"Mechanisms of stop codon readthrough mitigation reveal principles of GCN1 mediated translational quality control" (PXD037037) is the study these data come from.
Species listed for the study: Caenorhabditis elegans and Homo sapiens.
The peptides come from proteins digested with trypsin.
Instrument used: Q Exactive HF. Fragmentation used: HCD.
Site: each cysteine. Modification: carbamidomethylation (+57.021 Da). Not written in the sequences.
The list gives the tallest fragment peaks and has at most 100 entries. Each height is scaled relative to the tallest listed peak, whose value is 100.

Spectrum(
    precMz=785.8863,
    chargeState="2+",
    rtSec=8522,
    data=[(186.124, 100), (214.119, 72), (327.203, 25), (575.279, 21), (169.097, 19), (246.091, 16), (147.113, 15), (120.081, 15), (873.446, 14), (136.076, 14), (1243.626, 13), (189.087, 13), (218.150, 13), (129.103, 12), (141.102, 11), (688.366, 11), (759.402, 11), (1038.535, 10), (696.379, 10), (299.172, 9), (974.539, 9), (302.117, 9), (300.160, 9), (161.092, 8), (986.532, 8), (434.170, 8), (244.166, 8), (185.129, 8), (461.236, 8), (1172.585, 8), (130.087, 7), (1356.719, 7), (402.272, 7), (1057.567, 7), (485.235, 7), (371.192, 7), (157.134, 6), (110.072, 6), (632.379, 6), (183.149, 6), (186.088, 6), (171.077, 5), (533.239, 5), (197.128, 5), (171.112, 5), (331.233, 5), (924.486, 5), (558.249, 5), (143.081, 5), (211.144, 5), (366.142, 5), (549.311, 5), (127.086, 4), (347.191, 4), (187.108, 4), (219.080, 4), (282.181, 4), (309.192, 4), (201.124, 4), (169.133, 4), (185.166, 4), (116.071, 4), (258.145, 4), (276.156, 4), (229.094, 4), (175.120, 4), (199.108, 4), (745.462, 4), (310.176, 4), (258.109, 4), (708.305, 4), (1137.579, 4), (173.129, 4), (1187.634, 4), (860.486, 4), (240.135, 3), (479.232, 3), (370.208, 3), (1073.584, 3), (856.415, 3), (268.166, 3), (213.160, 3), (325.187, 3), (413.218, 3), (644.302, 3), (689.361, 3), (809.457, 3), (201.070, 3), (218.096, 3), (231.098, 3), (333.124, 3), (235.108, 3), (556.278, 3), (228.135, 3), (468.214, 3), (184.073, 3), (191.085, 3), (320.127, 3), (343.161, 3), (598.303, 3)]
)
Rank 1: TSMNVNDIFM(+15.99)AIAK
Estimated probability: 99%
Mods: oxidation on M10
Monoisotopic mass: 1569.7531 Da
Share of listed intensity explained: 22%
Cleavages seen: 12 of 13
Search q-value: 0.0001
Source protein: small monomeric GTPase (rab-5, P91857)
Protein positions: 165-178
Protein's organism: Caenorhabditis elegans
Measured neutral mass: 1569.758 Da
Residues the ladder does not order: T1-S2
Peaks accounted for:
- 120.081: imm(F)
- 129.103: y1-H2O
- 130.087: y1-NH3
- 147.113: y1
- 161.092: a2
- 171.077: b2-H2O
- 189.087: b2
- 201.124: y2-NH3
- 218.150: y2
- 302.117: b3-H2O
- 320.127: b3
- 331.233: y3
- 402.272: y4
- 434.170: b4
- 533.239: b5
- 549.311: y5
- 632.379: y6-CH4SO
- 696.379: y6
- 745.462: y7-CH4SO
- 809.457: y7
- 860.486: y8-CH4SO
- 924.486: y8
- 1038.535: y9